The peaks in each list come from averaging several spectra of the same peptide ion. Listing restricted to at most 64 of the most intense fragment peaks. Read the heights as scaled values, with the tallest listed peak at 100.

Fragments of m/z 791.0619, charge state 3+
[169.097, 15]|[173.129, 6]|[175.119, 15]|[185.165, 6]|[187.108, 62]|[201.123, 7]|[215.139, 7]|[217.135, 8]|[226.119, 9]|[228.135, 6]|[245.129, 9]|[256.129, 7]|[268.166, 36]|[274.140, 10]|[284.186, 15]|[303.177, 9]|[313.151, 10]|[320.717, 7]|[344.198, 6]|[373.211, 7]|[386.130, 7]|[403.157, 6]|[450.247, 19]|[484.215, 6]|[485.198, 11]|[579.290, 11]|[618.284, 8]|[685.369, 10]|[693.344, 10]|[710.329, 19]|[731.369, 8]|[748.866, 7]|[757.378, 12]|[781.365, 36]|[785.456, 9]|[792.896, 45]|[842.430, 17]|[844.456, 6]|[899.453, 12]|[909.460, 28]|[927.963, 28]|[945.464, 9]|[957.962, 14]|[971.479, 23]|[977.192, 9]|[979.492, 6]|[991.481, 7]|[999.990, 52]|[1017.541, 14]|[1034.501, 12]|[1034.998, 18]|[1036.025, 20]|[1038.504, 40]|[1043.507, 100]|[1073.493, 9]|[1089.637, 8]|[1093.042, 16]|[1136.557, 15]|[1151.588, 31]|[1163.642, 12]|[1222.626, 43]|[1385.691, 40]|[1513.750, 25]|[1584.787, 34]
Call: VSVSGSGNVAQYAIEKAMEFGAR
ID confidence: high
PTMs: none | Elemental formula: C102H163N29O34S | Theoretical neutral mass: 2370.1638 Da | Bond coverage: 21 of 22 | Organism: Escherichia coli
Interpreted peaks: 169.097 b2-18; 175.119 y1; 187.108 b2; 256.129 internal SVS-18; 268.166 b3-18; 274.140 internal SVS; 303.177 y3; 373.211 b4; 450.247 y4; 579.290 y5; 693.344 y12^2; 710.329 y6; 748.866 y13-17^2; 757.378 y13^2; 781.365 y7; 792.896 y14^2; 842.430 y15^2; 899.453 y16^2; 909.460 y8; 927.963 y17^2; 971.479 y18^2; 991.481 y19-17^2; 999.990 y19^2; 1034.501 y20-18^2; 1034.998 b20^2; 1038.504 y9; 1043.507 y20^2; 1093.042 y21^2; 1136.557 y22^2; 1151.588 y10; 1222.626 y11; 1385.691 y12; 1513.750 y13; 1584.787 y14

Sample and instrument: The sample derives from Escherichia coli. Fragmentation: HCD.